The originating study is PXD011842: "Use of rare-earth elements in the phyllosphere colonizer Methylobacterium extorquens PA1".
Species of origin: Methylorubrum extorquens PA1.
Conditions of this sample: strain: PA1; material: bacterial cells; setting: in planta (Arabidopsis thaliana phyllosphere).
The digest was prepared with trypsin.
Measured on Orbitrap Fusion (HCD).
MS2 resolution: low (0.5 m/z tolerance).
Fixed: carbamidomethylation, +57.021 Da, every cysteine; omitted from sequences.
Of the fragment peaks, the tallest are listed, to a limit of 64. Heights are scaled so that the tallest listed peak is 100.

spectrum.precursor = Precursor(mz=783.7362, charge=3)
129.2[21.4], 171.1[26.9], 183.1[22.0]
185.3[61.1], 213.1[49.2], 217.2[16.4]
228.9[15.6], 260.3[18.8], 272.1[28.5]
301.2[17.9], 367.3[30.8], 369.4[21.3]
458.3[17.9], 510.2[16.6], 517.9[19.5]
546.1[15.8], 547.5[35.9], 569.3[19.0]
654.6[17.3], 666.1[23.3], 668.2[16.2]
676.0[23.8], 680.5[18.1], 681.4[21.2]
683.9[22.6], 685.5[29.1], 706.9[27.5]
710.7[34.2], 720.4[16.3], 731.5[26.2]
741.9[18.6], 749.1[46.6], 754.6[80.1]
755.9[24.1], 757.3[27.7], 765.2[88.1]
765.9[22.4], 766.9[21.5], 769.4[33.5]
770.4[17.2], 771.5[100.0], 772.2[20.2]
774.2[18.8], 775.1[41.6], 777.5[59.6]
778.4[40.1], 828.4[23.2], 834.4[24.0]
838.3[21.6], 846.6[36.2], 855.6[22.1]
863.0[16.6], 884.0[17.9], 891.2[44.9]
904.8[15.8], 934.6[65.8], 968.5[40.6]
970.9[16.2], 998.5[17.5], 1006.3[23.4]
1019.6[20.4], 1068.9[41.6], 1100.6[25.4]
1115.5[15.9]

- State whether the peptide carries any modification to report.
  No modifications to list.

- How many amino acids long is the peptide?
  A total of 22 residues.

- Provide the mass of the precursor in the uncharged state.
  Taking the proton mass 1.00728 off the m/z and then multiplying by 3 gives 2348.187 Da.

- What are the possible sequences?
  VIVGISGGEFGVQCHVTAYDLK (confident)

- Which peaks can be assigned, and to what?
  129.2,y(1)-18
185.3,a(2)
213.1,b(2)
260.3,y(2)
369.4,b(4)
569.3,b(6)
710.7,y(6)
769.4,y(13)^2+
834.4,y(14)^2+
891.2,y(16)^2+
934.6,y(17)^2+
1019.6,y(19)^2+
1068.9,y(20)^2+
1115.5,b(12)

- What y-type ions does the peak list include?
  y2, y6, y13, y14, y16, y17, y19 and y20.

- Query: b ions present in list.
  b2, b4, b6 and b12.